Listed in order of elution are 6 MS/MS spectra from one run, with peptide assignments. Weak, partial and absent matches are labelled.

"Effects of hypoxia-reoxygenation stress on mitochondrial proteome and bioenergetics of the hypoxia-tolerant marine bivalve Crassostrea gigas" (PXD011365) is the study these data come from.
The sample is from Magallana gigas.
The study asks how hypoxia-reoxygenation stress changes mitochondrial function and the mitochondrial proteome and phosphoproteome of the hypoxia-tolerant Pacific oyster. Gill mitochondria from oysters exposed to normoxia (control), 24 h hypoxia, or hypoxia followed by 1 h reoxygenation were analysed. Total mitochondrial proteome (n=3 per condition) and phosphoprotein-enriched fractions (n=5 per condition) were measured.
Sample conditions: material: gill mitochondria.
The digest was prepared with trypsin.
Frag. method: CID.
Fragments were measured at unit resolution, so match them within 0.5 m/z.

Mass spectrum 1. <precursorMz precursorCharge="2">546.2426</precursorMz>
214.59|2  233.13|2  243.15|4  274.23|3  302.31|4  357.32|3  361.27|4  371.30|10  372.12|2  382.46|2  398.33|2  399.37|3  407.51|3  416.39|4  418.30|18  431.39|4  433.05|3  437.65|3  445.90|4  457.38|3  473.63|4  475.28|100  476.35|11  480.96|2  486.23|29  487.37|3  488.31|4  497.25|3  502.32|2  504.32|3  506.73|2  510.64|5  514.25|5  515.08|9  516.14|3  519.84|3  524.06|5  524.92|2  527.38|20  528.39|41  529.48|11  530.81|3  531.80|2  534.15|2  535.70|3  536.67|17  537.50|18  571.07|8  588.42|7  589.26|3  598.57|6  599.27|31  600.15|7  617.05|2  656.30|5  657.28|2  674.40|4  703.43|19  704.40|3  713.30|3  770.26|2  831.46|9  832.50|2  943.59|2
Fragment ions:
475.28  y5
599.27  b5-H2O
486.23  b4-H2O
703.43  y7
418.30  y4
537.50  prec-H2O++
476.35  y5 13C
371.30  b3-H2O
831.46  y8
588.42  y6
600.15  b5-H2O 13C
656.30  b6-H2O
674.40  b6
243.15  b2-H2O
457.38  y5-H2O
504.32  b4
704.40  y7 13C
589.26  y6 13C
713.30  b7-H2O
233.13  a2
832.50  y8 13C
Top hit: EMQDLGGGER
ID confidence: near certain
Elemental formula: C42H70N14O18S
Organism: Homo sapiens
Order not fixed by the main ion series: E1-M2, G7-R10

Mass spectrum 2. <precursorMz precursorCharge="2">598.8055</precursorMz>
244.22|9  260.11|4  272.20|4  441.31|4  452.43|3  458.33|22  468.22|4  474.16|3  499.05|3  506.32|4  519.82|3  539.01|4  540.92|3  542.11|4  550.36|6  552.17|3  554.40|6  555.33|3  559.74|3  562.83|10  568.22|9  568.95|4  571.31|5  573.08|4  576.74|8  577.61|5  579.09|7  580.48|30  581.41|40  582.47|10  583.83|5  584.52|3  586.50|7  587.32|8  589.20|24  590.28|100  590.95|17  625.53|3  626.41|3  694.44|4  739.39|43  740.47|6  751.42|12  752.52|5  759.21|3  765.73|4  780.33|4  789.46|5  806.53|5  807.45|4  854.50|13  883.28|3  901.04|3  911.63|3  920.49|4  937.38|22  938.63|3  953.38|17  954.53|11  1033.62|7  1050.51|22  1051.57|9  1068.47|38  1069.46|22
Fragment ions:
590.28  prec-H2O++
739.39  y6
1068.47  y9
458.33  b4
1050.51  b9
1069.46  y9 13C
937.38  b8
953.38  y8
854.50  y7
954.53  y8 13C
244.22  b2
1051.57  b9 13C
1033.62  b9-NH3
740.47  y6 13C
789.46  b7-NH3
806.53  b7
260.11  y2
920.49  b8-NH3
441.31  b4-NH3
626.41  b6-NH3
Top hit: KDVDNAYMIK
ID confidence: near certain
Elemental formula: C52H85N13O17S
Organism: Homo sapiens
Order not fixed by the main ion series: N5-Y7

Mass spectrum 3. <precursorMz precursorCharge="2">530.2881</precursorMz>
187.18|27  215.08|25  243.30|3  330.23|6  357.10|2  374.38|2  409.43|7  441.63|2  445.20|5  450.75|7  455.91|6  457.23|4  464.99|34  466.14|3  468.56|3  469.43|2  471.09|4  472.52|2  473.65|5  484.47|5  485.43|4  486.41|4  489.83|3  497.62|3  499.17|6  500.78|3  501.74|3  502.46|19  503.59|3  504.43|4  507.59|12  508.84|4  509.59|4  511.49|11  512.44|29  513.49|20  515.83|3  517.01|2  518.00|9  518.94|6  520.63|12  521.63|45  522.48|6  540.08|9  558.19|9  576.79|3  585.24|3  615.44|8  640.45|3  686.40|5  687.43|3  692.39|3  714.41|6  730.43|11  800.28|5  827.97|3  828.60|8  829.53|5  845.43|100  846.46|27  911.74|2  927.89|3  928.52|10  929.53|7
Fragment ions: none
Top hit: unknown

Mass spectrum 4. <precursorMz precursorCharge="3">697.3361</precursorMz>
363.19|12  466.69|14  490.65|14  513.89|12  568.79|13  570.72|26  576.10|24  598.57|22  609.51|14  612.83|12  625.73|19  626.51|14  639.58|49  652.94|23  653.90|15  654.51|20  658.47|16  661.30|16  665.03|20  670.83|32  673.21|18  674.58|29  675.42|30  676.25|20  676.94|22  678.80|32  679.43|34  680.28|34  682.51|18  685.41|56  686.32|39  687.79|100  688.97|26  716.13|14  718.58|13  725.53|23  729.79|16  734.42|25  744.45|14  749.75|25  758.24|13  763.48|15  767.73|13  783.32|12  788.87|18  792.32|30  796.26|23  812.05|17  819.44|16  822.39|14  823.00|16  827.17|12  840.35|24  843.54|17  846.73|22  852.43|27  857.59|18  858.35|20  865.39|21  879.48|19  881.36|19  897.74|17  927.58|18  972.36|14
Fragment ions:
679.43  b6
670.83  y12++
840.35  y7
725.53  y6
654.51  y5
858.35  y16++
927.58  y8
822.39  y15++ or y7-H2O
513.89  y9++
Top hit: IFDATMATVNVSDAYQSTR
ID confidence: very likely
Elemental formula: C89H140N24O32S
Order not fixed by the main ion series: I1-D3, A4-M6, T8-N10, Y15-R19

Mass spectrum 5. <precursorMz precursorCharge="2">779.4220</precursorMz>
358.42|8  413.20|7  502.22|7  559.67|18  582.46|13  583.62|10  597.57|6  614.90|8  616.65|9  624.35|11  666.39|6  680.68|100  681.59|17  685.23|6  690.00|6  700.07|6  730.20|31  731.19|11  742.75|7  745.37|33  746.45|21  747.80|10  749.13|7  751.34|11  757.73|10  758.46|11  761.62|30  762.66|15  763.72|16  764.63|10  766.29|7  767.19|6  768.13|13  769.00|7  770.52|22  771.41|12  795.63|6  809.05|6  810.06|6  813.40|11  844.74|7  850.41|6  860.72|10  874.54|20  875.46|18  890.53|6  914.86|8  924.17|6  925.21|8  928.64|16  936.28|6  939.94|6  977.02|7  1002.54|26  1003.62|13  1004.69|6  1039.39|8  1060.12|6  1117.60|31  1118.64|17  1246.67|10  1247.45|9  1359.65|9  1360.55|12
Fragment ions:
680.68  y10++
745.37  y5
1117.60  y8
730.20  y11++
1002.54  y7
770.52  prec-H2O++
874.54  y6
1118.64  y8 13C
582.46  y4
1003.62  y7 13C
813.40  b7
1246.67  y9
1359.65  y10
614.90  y9-H2O++
413.20  a4
666.39  b6-H2O
Top hit: VVLEDKEYFLFR
ID confidence: near certain
Elemental formula: C75H112N16O20
Order not fixed by the main ion series: F9-R12

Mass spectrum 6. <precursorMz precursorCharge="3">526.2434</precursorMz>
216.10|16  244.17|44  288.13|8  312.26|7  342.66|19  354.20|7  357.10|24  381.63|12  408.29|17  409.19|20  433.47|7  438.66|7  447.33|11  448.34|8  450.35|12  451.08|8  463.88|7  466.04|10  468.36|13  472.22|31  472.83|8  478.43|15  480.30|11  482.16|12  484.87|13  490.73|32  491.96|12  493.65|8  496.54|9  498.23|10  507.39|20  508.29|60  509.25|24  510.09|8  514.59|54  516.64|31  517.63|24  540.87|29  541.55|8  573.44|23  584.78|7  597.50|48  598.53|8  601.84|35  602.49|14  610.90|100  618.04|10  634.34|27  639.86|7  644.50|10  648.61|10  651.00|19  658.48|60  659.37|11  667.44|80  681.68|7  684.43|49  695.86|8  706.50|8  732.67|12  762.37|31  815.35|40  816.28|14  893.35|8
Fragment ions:
610.90  y11++
667.44  y12++
684.43  y6
597.50  y5
244.17  b2
815.35  y7
490.73  b9++
762.37  b7
472.22  y8++
634.34  b6
357.10  b3
342.66  y6++
408.29  y7++
216.10  a2 or y2-H2O
816.28  y7 13C
381.63  b7++
450.35  y4
447.33  b8++
598.53  y5 13C
893.35  b8
Top hit: GWLGGYQMSFDTSK
ID confidence: near certain
Elemental formula: C71H101N17O22S
Order not fixed by the main ion series: G1-W2, G4-Y6, D11-K14